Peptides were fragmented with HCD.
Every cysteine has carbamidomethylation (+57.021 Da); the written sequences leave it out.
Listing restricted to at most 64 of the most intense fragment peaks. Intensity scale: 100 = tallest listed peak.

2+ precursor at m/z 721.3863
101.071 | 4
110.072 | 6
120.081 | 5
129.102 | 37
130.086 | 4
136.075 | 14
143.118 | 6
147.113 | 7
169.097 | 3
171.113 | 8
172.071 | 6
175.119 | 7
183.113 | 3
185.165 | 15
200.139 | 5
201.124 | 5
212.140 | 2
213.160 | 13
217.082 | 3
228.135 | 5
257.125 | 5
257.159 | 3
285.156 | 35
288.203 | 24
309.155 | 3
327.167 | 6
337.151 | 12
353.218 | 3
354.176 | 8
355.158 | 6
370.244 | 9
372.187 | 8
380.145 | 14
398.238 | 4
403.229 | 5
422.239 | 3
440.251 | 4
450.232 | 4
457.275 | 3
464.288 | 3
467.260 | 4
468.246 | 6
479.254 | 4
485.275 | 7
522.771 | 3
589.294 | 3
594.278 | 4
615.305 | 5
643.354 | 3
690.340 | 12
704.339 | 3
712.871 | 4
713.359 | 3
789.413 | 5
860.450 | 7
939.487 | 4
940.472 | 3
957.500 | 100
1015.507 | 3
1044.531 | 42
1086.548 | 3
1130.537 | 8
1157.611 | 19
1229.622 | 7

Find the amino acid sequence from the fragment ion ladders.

Converting the precursor at m/z 721.3863 (2+) to neutral mass gives 1440.758 Da.

Stepping through the y ions from the C-terminus, beginning from water plus a proton (19.018):
y1 175.119: +156.101 = R
y2 288.203: +113.084 = L/I
y3 403.229: +115.026 = D
y? 589.294: +186.065 = a gap, perhaps W, or A + D, or E + G
y? 690.340: +101.046 = T
y? 789.413: +99.073 = V
y? 860.450: +71.037 = A
y? 957.500: +97.050 = P
y? 1044.531: +87.031 = S
y? 1157.611: +113.080 = L/I
MH+ - last y ion: 284.15 = a gap, perhaps Q + R

b series, read from the N-terminus, beginning at a proton (1.007):
b2 171.113: +170.106 = a gap, perhaps A + V, or G + L/I
b3 285.156: +114.043 = N
b4 398.238: +113.082 = L/I
b5 485.275: +87.037 = S

Together the steps give {170.106}NLSPAVT{186.065}DLR, with each open stretch written as its mass. Mass does not tell L from I, so L stands for either.

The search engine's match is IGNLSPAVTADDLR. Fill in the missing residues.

170.106 Da is IG, whose residues add up to 170.106.
186.065 Da is AD, whose residues add up to 186.064.
The peptide's calculated mass is 1440.757 Da.

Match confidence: confident, 99%
Annotation: 143.118 is a2 | 169.097 is int. PA | 171.113 is b2 | 172.071 is int. GN | 175.119 is y1 | 183.113 is int. LS-H2O | 200.139 is int. NL-CO | 201.124 is int. LS | 228.135 is int. NL | 257.159 is a3 | 285.156 is b3 | 288.203 is y2 | 370.244 is a4 | 372.187 is int. GNLS | 398.238 is b4 | 403.229 is y3 | 440.251 is int. PAVTA | 457.275 is a5 | 467.260 is b5-H2O | 468.246 is b5-NH3 | 479.254 is y9++ | 485.275 is b5 | 522.771 is y10++ | 589.294 is y5 | 690.340 is y6 | 712.871 is precursor-NH3++ | 789.413 is y7 | 860.450 is y8 | 939.487 is y9-H2O | 940.472 is y9-NH3 | 957.500 is y9 | 1044.531 is y10 | 1157.611 is y11